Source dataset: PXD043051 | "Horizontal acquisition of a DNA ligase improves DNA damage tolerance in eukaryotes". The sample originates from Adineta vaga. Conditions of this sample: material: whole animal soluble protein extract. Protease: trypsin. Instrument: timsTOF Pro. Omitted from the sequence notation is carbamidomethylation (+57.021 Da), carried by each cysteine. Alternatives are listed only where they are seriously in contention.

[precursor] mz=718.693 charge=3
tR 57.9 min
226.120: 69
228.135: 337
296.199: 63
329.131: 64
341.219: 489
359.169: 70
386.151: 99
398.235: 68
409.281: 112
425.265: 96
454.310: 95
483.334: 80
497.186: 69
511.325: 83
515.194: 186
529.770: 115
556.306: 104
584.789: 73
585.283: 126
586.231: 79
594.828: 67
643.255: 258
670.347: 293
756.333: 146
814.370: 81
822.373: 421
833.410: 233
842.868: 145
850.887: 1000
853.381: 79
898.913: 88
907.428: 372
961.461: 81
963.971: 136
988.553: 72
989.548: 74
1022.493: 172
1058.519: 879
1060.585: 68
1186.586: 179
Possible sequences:
#1 LNLIGPCAEQPQYNMLHR | 0.99
Elemental formula: C93H148N28O27S2
Calculated monoisotopic mass: 2153.0510 Da
Share of listed intensity explained: 75%
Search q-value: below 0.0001
Neutral mass: 2153.057 Da
Peak annotations: 850.89 -> y14²⁺, 1058.52 -> y8, 341.22 -> b3, 822.37 -> y13²⁺, 907.43 -> y15²⁺, 228.14 -> b2, 670.35 -> y5, 833.41 -> y6, 1186.59 -> y9, 963.97 -> y16²⁺, 585.28 -> y9-NH3²⁺, 529.77 -> y8²⁺, 556.31 -> y4, 386.15 -> int GPCA, 425.27 -> y3, 454.31 -> b4, 898.91 -> y15-NH3²⁺, 511.33 -> b5, 961.46 -> y7, 483.33 -> a5, 586.23 -> int PCAEQ, 226.12 -> int QP, 329.13 -> int PCA